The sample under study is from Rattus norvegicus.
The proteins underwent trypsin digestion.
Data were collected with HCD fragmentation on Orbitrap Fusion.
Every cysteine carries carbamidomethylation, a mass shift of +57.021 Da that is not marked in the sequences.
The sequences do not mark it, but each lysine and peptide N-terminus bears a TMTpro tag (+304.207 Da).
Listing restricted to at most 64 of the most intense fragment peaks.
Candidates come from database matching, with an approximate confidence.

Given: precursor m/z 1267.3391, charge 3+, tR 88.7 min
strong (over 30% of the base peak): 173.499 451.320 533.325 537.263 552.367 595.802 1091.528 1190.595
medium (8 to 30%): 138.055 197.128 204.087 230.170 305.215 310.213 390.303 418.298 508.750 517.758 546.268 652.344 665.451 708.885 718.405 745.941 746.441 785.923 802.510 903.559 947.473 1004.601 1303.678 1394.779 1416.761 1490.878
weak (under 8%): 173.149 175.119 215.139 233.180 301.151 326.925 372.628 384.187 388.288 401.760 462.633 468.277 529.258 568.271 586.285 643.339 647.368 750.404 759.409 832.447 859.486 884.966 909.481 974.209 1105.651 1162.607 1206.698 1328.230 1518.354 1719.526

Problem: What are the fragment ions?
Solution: y2 552.37; y1 451.32; b11 1190.60; b2 533.33; b10 1091.53; b1 418.30; y4 802.51; y3 665.45; b8 947.47; b12 1303.68; tag ion 305.22; b5 718.41; y5 903.56; y10 1394.78; b13 1416.76; y6 1004.60; a1 390.30; int LT-H2O 197.13; a11 1162.61; b4 647.37; y8 1206.70; b7 832.45; y7 1105.65; int LT 215.14; y4++ 401.76; y14++ 884.97; int TAQ 301.15

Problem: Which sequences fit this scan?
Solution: IDGGAGGDSGVLLTAQTITSESASTTTTTHITK
Estimated probability: 0.99

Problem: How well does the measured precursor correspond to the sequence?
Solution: Calc. m/z 1267.3401, error -0.8 ppm.

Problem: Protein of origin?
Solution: Erythrocyte membrane protein band 4.1-like 2 (Epb41l2, A0A0G2K162), residues 954 to 986.

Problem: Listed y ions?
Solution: y1, y2, y3, y4, y5, y6, y7, y8, y10 and y14.

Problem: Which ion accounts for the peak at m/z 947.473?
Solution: Identity of m/z 947.473: b8 - the first 8 residues (IDGGAGGD), charge 1+.